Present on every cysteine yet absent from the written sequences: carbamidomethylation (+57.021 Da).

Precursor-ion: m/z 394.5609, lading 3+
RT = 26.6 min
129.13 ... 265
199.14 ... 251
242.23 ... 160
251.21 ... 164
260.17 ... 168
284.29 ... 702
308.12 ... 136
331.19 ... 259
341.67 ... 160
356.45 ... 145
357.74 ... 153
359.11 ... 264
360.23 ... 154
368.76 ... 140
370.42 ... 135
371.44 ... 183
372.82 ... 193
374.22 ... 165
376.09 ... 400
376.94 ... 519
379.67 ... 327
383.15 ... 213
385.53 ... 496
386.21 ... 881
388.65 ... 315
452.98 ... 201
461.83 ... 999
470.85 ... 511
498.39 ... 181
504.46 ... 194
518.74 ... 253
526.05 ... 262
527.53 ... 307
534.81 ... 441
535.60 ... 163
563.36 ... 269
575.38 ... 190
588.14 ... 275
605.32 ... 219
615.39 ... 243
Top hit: LKEEDGIHLK (confidence 0.99)
Precursor error: +13.2 ppm; Cleavages seen: 7 of 9; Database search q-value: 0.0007
Peak annotations: y2 +LK 260.17, y3(2+) +H 199.14, y5(2+) +GI 284.29, y6(2+) +D 341.67, y8(2+) +EE 470.85, y9(2+) +K 534.81, b5 615.39, b8(2+) +GIH 461.83, b9(2+) +L 518.74, y1-H2O 129.13, b2 or y2-H2O 242.23, precursor-H2O(3+) 388.65

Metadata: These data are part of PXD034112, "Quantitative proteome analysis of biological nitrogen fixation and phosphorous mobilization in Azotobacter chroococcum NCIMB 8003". The sample: organism: Azotobacter chroococcum; strain: NCIMB 8003; material: cells. Digested with trypsin. Fragmentation by CID; spectra measured on Orbitrap Fusion. Fragments were measured at unit resolution, so match them within 0.5 m/z.